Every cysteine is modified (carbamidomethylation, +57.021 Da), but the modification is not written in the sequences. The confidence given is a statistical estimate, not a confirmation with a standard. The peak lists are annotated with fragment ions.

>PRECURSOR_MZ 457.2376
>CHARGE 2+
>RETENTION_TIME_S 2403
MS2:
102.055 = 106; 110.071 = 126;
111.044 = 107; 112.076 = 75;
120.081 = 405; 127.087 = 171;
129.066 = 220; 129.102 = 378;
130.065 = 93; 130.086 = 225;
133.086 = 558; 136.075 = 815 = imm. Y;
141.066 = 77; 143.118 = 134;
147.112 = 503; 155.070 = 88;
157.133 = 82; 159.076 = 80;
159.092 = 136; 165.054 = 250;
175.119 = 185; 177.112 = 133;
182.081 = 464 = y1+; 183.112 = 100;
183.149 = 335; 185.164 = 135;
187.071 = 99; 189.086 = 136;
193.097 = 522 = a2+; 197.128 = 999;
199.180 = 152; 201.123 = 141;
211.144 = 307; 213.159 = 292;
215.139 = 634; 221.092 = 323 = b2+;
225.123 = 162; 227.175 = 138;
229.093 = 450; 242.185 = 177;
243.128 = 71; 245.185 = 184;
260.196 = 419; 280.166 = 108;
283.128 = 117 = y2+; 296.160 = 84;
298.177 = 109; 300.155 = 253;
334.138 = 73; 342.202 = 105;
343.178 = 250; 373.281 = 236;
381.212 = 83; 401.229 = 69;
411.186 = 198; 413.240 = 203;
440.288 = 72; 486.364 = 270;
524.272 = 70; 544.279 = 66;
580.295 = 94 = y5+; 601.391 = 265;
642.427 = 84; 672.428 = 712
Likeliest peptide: GYIPLSTY
Confidence: 0.60

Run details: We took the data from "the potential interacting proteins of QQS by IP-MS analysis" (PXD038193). Origin (species): Arabidopsis thaliana. The sample: material: anthers; time: flower stage 12-15; genotype: QQS overexpression (35S:QQS-GFP); extract: anti-GFP immunoprecipitation. Enzymatic digestion was performed using trypsin. The instrument was LTQ, and the fragmentation method was HCD.